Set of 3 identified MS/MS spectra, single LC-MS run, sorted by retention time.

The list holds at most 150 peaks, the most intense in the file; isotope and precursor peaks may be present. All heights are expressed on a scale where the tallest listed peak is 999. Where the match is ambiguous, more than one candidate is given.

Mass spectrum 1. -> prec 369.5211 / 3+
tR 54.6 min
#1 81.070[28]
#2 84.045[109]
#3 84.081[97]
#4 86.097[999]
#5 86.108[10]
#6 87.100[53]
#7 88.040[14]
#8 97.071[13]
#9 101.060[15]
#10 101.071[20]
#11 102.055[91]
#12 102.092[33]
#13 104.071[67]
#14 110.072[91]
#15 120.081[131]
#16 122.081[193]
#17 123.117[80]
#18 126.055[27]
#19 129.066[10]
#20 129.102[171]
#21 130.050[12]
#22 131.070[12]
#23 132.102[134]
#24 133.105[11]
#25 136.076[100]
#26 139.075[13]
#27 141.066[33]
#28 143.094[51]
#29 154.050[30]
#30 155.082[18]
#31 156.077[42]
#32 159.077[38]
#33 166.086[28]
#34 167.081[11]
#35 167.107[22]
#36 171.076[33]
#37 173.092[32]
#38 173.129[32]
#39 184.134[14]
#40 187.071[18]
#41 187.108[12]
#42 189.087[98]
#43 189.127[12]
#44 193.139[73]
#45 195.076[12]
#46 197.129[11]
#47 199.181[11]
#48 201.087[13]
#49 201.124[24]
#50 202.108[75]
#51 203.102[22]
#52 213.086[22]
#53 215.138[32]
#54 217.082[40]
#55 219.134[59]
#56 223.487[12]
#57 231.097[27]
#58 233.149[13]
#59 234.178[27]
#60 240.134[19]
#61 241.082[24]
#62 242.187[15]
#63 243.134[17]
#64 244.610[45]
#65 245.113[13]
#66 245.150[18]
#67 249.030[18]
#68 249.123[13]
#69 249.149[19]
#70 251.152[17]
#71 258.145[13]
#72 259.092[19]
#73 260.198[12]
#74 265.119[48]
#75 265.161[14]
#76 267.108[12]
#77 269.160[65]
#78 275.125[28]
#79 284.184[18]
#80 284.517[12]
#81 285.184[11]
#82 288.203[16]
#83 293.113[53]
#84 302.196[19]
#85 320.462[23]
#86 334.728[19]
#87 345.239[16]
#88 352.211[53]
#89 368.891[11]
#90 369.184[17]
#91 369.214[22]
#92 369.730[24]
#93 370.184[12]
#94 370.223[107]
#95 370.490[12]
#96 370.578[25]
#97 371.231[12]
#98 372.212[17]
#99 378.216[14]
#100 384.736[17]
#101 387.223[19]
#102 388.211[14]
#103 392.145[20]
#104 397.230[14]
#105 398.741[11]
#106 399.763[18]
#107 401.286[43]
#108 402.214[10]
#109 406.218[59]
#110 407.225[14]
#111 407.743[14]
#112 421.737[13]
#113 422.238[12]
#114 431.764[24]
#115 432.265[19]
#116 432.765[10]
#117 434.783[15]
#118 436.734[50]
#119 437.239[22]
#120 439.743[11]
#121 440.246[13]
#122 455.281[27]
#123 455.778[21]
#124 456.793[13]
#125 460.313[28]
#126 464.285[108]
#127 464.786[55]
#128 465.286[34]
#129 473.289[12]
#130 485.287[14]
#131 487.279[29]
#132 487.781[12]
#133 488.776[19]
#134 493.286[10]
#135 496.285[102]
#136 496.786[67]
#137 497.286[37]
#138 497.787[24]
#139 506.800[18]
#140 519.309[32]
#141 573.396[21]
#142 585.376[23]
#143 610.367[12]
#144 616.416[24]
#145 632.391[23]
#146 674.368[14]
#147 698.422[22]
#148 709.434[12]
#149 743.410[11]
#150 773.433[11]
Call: SEEELIHHL (probable, 95%)
Chemical formula: C48H75N13O17; Explained intensity: 34%; Bonds covered: 6 of 8; Protein match: Activity-dependent neuroprotector homeobox protein 2 (ADNP2, Q6IQ32); Protein's organism: Homo sapiens
Labelled peaks: immonium E-H2O at 84.045 | immonium L/I at 86.097 | immonium L/I 13C at 87.100 | immonium E at 102.055 | immonium H at 110.072 | y(1) at 132.102 | y(1) 13C at 133.105 | a(2) at 189.087 | b(2) at 217.082 | y(2)-H2O at 251.152 | y(2) at 269.160 | y(6)-H2O++ at 372.212 | y(3)-H2O at 388.211 | y(3) at 406.218 | y(3) 13C at 407.225 | y(7)-H2O++ at 436.734 | y(7)-H2O++ 13C at 437.239 | y(4) at 519.309 | y(5) at 632.391 | y(6)-H2O at 743.410

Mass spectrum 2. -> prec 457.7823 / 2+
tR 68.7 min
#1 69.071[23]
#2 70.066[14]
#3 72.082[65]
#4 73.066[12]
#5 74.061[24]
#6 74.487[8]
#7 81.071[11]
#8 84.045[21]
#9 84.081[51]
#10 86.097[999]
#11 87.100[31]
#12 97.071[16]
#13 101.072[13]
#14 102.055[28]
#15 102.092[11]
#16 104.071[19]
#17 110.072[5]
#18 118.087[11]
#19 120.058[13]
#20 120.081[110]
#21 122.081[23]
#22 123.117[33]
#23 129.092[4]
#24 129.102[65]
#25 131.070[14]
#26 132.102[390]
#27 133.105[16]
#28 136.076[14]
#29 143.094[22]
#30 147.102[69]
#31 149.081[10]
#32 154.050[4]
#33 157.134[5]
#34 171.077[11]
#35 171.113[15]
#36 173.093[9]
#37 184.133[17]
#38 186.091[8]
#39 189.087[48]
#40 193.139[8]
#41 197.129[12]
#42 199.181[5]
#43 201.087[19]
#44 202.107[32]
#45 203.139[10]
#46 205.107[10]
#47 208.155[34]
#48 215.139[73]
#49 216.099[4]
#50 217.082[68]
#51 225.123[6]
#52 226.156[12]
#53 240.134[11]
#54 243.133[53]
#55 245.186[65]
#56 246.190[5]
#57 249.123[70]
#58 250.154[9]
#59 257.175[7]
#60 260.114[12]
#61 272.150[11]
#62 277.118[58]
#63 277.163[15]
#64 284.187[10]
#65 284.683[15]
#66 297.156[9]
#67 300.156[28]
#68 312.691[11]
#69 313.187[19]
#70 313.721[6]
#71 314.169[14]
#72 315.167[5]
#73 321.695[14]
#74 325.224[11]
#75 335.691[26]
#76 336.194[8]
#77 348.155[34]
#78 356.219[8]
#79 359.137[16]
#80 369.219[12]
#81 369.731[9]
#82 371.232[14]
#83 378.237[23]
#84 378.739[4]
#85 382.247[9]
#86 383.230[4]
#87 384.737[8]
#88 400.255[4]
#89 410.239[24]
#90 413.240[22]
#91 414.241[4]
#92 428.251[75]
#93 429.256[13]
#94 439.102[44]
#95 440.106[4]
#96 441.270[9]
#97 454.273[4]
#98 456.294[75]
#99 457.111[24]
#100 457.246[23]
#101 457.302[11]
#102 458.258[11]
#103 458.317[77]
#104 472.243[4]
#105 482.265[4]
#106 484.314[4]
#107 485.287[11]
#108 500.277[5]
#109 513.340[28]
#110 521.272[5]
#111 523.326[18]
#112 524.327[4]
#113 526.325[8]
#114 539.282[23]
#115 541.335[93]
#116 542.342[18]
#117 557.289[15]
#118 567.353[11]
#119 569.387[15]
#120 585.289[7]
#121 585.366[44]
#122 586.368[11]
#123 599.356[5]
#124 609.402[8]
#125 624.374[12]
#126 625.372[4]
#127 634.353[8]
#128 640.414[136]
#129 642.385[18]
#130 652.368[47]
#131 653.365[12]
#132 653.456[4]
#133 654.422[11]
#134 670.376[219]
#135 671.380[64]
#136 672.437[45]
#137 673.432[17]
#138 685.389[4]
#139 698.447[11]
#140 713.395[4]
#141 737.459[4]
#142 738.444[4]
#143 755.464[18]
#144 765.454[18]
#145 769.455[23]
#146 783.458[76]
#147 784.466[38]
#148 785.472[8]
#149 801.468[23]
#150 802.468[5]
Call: LEKGIEIL (probable, 95%)
Chemical formula: C42H75N9O13; Explained intensity: 58%; Bonds covered: 7 of 7; Protein match: T-complex protein 1 subunit delta (CCT4, P50991); Protein's organism: Homo sapiens
Labelled peaks: immonium E-H2O at 84.045 | immonium K-NH3 at 84.081 | immonium L/I at 86.097 | immonium L/I 13C at 87.100 | immonium E at 102.055 | y(1) at 132.102 | y(1) 13C at 133.105 | internal GI at 171.113 | a(2) at 215.139 | b(2)-H2O at 225.123 | b(2) at 243.133 | y(2) at 245.186 | y(2) 13C at 246.190 | internal EKG-H2O at 297.156 | internal GIE at 300.156 | internal EKG at 315.167 | b(6)++ at 335.691 | b(6)++ 13C at 336.194 | y(3)-H2O at 356.219 | b(3) at 371.232 | b(7)-H2O++ at 383.230 | a(4) at 400.255 | b(4)-H2O at 410.239 | internal GIEI at 413.240 | internal GIEI 13C at 414.241 | b(4) at 428.251 | b(4) 13C at 429.256 | a(5) at 513.340 | b(5)-H2O at 523.326 | b(5)-H2O 13C at 524.327 | y(5)-H2O at 526.325 | b(5) at 541.335 | b(5) 13C at 542.342 | a(6) at 642.385 | b(6)-H2O at 652.368 | b(6)-H2O 13C at 653.365 | y(6)-H2O at 654.422 | b(6) at 670.376 | b(6) 13C at 671.380 | y(6) at 672.437 | a(7) at 755.464 | b(7)-H2O at 765.454 | b(7) at 783.458 | b(7) 13C at 784.466 | b(7) 13C2 at 785.472 | y(7) at 801.468 | y(7) 13C at 802.468
Looks chimeric with: FEAIPRAL (2+), giving y(2) at 203.139 | b(2) at 277.118 | b(3) at 348.155 | y(4) at 456.294 | y(6) at 640.414 | y(7) at 769.455

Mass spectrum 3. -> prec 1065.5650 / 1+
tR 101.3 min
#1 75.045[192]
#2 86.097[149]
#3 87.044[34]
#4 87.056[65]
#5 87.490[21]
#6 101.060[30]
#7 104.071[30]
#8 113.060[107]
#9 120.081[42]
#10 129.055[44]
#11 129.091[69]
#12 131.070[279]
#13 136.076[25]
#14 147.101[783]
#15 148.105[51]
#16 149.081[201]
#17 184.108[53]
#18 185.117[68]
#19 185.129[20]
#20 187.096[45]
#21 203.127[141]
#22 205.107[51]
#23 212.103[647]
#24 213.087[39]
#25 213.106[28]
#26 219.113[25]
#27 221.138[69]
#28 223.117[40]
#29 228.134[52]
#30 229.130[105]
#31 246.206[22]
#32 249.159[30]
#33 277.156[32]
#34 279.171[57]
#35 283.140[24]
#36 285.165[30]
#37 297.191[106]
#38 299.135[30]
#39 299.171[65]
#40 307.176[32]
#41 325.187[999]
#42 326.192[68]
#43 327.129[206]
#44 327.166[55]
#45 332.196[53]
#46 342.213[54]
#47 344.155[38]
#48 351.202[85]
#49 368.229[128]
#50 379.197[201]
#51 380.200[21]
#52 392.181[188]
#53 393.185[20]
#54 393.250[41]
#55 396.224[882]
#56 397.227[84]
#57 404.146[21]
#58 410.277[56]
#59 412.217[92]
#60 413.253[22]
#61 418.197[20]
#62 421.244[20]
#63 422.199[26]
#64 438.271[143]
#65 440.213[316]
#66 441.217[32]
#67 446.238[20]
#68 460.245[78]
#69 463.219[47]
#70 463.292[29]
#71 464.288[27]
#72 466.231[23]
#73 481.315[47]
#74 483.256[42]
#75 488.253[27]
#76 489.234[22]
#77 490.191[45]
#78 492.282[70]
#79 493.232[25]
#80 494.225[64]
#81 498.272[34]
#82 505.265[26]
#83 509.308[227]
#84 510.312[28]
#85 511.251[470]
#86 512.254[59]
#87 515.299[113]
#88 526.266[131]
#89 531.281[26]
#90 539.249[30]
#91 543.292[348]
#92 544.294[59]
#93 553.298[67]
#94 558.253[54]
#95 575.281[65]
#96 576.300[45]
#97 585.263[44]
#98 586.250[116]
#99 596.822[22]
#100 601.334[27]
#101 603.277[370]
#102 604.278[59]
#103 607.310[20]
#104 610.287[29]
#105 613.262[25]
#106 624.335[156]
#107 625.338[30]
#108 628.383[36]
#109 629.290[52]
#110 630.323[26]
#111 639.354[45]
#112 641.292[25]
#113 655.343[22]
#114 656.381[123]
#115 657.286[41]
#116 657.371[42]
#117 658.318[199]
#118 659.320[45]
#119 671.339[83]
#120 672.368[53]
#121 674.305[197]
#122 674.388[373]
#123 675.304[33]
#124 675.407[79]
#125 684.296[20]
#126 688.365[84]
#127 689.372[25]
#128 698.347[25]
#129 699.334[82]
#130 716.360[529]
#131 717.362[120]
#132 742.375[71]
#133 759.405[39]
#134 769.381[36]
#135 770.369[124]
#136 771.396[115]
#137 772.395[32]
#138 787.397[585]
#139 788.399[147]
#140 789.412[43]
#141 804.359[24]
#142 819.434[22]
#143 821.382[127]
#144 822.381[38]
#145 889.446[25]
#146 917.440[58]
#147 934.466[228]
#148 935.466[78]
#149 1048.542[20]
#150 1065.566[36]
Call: IYDPNLAFL (probable, 95%)
Chemical formula: C52H76N10O14; Explained intensity: 48%; Bonds covered: 7 of 8; Protein match: 1-phosphatidylinositol 4,5-bisphosphate phosphodiesterase gamma-2 (PLCG2, P16885); Protein's organism: Homo sapiens
Labelled peaks: immonium L/I at 86.097 | immonium N at 87.056 | immonium F at 120.081 | immonium Y at 136.076 | a(2) at 249.159 | b(2) at 277.156 | y(2) at 279.171 | internal NLA at 299.171 | internal PNL at 325.187 | internal PNL 13C at 326.192 | internal DPN at 327.129 | y(3)-H2O at 332.196 | b(3) at 392.181 | b(3) 13C at 393.185 | internal PNLA at 396.224 | internal PNLA 13C at 397.227 | internal DPNL at 440.213 | internal DPNL 13C at 441.217 | internal NLAF at 446.238 | y(4) at 463.292 | b(4) at 489.234 | internal YDPN at 490.191 | internal PNLAF at 543.292 | internal PNLAF 13C at 544.294 | a(5) at 575.281 | b(5)-H2O at 585.263 | b(5)-NH3 at 586.250 | b(5) at 603.277 | b(5) 13C at 604.278 | y(6) at 674.388 | a(6) at 688.365 | a(6) 13C at 689.372 | b(6)-H2O at 698.347 | b(6)-NH3 at 699.334 | b(6) at 716.360 | b(6) 13C at 717.362 | a(7) at 759.405 | b(7)-H2O at 769.381 | b(7)-NH3 at 770.369 | y(7)-H2O at 771.396 | y(7)-H2O 13C at 772.395 | b(7) at 787.397 | b(7) 13C at 788.399 | y(7) at 789.412 | b(8)-NH3 at 917.440 | b(8) at 934.466 | b(8) 13C at 935.466 | prec-NH3 at 1048.542 | prec at 1065.566

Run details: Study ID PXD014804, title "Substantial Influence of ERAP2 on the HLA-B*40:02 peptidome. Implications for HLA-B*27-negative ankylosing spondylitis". The sample was sourced from Homo sapiens. Conditions of this sample: strain: HMy2.C1R transfected with HLA-B*40:02; material: B lymphoblastoid cells; extract: HLA class I-bound peptides (W6/32 immunoaffinity, acid elution). The samples were not digested with a protease. Instrument and fragmentation method: Q Exactive, HCD.